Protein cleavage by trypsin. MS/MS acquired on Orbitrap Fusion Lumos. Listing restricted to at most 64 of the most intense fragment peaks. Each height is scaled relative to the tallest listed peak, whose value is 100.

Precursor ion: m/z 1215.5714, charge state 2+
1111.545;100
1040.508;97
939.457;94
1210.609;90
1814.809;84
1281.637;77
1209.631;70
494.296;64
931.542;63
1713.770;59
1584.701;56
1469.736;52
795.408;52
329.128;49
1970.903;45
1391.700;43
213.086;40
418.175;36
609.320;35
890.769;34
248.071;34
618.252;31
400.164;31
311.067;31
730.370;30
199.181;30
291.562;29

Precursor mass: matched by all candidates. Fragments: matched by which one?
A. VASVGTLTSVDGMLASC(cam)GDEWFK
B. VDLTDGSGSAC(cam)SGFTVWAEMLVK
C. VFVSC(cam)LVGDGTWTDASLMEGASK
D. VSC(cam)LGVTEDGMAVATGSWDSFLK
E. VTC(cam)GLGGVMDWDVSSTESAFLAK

Choose D, VSC(cam)LGVTEDGMAVATGSWDSFLK.

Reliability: very high, 99%
Identified fragments: internal SC(cam) = 248.071, b3-H2O+ = 329.128, internal SC(cam)LG = 418.175, y4+ = 494.296, y5+ = 609.320, y6+ = 795.408, y8+ = 939.457, y9+ = 1040.508, y10+ = 1111.545, y11+ = 1210.609, y12+ = 1281.637, y14+ = 1469.736, y16+ = 1713.770, y17+ = 1814.809, y19+ = 1970.903